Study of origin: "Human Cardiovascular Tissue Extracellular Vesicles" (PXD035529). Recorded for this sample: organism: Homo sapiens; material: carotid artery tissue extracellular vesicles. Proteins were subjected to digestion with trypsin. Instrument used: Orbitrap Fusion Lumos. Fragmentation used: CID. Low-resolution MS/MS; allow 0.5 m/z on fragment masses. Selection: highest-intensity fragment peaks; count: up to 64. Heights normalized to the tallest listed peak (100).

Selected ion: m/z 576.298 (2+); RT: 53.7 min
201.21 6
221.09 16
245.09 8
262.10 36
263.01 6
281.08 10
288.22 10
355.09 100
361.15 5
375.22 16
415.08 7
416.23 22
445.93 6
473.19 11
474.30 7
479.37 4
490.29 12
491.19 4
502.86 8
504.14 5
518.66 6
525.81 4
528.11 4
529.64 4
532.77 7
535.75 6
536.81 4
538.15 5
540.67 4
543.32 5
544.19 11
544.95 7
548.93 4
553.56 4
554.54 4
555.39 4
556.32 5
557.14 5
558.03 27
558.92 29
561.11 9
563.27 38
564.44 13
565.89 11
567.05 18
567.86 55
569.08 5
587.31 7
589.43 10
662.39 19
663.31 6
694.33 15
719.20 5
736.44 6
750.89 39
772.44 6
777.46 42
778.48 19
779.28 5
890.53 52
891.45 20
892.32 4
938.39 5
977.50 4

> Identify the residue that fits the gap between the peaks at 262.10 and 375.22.
Between the peaks lies a gap of 113.12, matching leucine or isoleucine (L/I), for which the residue mass is 113.08.

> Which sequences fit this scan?
1) M[Oxidation]NIDFINIR - very high, 99%

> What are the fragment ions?
y7 at 890.53 | y6 at 777.46 | b2 at 262.10 | y7+i at 891.45 | y6+i at 778.48 | y5 at 662.39 | b3 at 375.22 | b4 at 490.29 | b4-NH3 at 473.19 | y2 at 288.22 | y8^2 at 502.86 | b2-NH3 at 245.09 | y5+i at 663.31 | b4+i at 491.19 | b8 at 977.50

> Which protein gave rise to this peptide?
V/A-type H+-transporting ATPase subunit C (SAMN02745248_00739, A0A1M6LF96, Hathewaya proteolytica), residues 191 to 199.

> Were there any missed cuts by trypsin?
No, none.

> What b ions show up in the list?
b2, b3, b4 and b8.

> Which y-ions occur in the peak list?
y2, y5, y6, y7 and y8.